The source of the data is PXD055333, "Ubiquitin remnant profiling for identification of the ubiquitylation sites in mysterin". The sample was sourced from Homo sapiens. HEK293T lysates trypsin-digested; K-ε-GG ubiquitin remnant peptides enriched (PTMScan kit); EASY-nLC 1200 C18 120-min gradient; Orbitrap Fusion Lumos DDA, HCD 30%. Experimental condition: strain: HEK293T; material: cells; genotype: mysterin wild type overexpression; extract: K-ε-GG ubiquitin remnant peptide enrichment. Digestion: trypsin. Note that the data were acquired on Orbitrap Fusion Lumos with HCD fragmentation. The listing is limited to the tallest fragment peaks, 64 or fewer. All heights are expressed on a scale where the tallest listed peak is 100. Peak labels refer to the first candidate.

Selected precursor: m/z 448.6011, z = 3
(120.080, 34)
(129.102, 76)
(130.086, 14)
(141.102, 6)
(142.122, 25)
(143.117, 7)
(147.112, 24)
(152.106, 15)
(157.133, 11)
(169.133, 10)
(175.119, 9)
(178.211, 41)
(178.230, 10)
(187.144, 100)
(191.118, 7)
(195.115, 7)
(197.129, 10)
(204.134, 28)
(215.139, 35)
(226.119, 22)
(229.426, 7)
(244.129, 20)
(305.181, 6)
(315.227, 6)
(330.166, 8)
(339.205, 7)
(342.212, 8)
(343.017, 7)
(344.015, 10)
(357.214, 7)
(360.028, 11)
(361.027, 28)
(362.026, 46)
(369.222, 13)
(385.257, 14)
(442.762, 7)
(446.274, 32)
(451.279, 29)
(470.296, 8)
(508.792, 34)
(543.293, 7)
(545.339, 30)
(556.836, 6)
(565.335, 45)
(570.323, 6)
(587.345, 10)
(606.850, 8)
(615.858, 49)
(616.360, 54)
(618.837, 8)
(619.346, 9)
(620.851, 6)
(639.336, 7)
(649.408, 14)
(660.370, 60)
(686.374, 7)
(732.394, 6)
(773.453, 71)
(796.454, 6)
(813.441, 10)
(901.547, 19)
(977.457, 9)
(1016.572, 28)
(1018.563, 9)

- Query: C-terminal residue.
  Lysine (K)

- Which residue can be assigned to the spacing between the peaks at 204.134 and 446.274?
  Gap: 242.140 | Match: lysine (K) with a diglycine remnant of ubiquitin | Residue mass: 242.138

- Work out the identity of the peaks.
  y1 147.112
y2 204.134
y3 446.274
y4 545.339
y5 660.370
y6 773.453
y7 901.547
y7^2+ 451.279
y8 1016.572
y8^2+ 508.792
y9^2+ 565.335
y10^2+ 615.858
b2 215.139
y1-H2O 129.102
y1-NH3 130.086
y7-NH3^2+ 442.762
y10-H2O^2+ 606.850
b2-H2O 197.129
a2 187.144
int(DK) 244.129
int(TLD) 330.166
int(VK[GG]) 342.212
int(LDK) 357.214
int(LDKL) 470.296
int(LDVK[GG]) 570.323
y10^2+ M+1 616.360

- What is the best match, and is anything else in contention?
  LTLDKLDVK[GG]GK - confident

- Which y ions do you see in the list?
  y1, y2, y3, y4, y5, y6, y7, y8, y9 and y10.

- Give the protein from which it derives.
  Phosphoglycerate kinase 1 (PGK1, P00558), residues 7 to 17.

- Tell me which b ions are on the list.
  b2.

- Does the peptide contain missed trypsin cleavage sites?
  1 in total, after K5.